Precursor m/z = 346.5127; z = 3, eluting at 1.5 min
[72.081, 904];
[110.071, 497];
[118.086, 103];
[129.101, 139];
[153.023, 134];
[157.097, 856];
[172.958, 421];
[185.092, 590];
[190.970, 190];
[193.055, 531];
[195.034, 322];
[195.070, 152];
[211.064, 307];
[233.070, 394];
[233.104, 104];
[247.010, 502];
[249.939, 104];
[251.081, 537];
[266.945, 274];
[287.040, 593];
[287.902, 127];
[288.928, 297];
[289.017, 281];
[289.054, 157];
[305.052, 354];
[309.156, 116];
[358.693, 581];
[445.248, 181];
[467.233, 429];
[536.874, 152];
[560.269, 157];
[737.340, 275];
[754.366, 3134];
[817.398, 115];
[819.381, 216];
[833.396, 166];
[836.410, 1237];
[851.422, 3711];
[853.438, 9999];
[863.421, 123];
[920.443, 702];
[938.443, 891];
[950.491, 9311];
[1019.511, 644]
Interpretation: SPHRDRNGV
Probability correct: 99%
Explained intensity: 62%; Bond coverage: 6 of 8; From protein: SH3 domain-binding protein 4 (SH3BP4, Q9P0V3); Position in protein: 877-885; Protein's organism: Homo sapiens; Order not fixed by the main ion series: R4-D5, R6-N7
Fragment annotation:
72.081	immonium V
110.071	immonium H
118.086	y1
157.097	a2
185.092	b2
358.693	y6 2+
445.248	y4
467.233	y8-NH3 2+
836.410	y7-NH3
853.438	y7
863.421	b7
920.443	b8
950.491	y8

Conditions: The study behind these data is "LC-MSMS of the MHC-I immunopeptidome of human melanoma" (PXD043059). organism=Homo sapiens. The sample: extract: MHC class I immunoprecipitated peptides. Note that the peptides were measured with no protease digestion. Instrument: orbitrap.